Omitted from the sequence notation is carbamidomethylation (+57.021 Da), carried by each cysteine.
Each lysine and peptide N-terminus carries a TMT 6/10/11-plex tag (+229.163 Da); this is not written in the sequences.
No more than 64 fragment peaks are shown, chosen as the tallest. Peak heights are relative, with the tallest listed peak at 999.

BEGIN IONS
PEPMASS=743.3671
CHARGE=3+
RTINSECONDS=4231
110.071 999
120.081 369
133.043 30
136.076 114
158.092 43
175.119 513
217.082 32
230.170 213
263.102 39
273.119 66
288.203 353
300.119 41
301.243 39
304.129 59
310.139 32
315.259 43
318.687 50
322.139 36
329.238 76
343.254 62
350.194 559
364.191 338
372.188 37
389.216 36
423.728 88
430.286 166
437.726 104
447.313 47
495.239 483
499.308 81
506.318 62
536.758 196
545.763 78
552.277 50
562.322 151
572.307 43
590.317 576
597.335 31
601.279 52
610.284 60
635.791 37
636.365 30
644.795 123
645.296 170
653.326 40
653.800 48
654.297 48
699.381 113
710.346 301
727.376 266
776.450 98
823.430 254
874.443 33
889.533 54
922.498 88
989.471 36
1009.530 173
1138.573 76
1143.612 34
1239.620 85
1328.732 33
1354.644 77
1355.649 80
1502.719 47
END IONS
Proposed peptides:
- VTCHFDTESVLGTYVDR	99%
Molecular formula: C94[13C]4H151N24[15N]O32S | Monoisotopic mass: 2227.0782 Da | Bond coverage: 15 of 16 | Protein match: Protein mesh (mesh, Q0KHY3) | Residues: 470-486
Peaks accounted for: 110.071 = H immonium, 120.081 = F immonium, 133.043 = C(cam) immonium, 136.076 = Y immonium, 158.092 = y1-NH3+, 175.119 = y1+, 217.082 = int DT, 230.170 = intact tag, 263.102 = int FD, 273.119 = y2-NH3+, 301.243 = a1+, 304.129 = int GTY-H2O, 322.139 = int GTY, 329.238 = b1+, 364.191 = b4++, 372.188 = y3-NH3+, 389.216 = y3+, 430.286 = b2+, 437.726 = b5++, 495.239 = b6++, 536.758 = b7-H2O++, 545.763 = b7++, 552.277 = y4+, 562.322 = a3+, 572.307 = b3-H2O+, 590.317 = b3+, 601.279 = b8-H2O++, 610.284 = b8++, 644.795 = b9-H2O++, 645.296 = b9-H2O++ isotope, 653.326 = y5+, 653.800 = b9++, 654.297 = b9++ isotope, 699.381 = a4+, 710.346 = y6+, 727.376 = b4+, 823.430 = y7+, 874.443 = b5+, 922.498 = y8+, 989.471 = b6+, 1009.530 = y9+, 1138.573 = y10+, 1239.620 = y11+, 1354.644 = y12+, 1355.649 = y12+ isotope

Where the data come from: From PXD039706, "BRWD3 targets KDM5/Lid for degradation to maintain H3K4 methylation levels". Sample from Drosophila melanogaster. Experimental condition: material: embryos; time: 18-24 h after egg laying; extract: anti-HA immunoprecipitation; mixed conditions: BRWD3-HA IP and Oregon-R control IP, 3 replicates each. Cleavage enzyme: trypsin. The measurements used Orbitrap Fusion as the mass spectrometer and HCD for fragmentation.